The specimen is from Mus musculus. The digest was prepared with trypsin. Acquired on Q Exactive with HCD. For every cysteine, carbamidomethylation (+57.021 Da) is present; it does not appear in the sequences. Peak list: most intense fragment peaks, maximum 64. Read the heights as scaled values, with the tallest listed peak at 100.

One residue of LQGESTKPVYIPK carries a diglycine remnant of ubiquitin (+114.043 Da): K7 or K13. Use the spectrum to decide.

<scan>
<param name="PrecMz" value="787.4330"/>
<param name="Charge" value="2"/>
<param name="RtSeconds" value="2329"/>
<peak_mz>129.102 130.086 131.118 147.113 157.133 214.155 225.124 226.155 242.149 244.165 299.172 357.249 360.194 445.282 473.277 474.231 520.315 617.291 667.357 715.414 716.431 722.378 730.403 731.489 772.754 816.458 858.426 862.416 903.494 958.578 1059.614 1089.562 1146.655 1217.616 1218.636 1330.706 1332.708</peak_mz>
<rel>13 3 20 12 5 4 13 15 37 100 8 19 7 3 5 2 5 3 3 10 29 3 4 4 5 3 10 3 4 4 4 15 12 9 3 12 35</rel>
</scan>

Compatible with y2 at 244.165, y3 at 357.249 and y6 at 716.431: K7. Not compatible: K13. With the modification at K7, the peptide reads LQGESTK[+114.0429]PVYIPK.

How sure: 0.99
Explained peaks: y1 (147.113); y2 (244.165); y3 (357.249); y4 (520.315); y6 (716.431); y7 (958.578); y8 (1059.614); y9 (1146.655); y11 (1332.708); b2 (242.149); b3 (299.172); b7 (858.426); b10 (1217.616); b11 (1330.706); y1-H2O (129.102); y1-NH3 (130.086); y2-H2O (226.155); y12-NH3²⁺ (722.378); b2-NH3 (225.124); a2 (214.155); PVY internal (360.194); PVYI internal (473.277)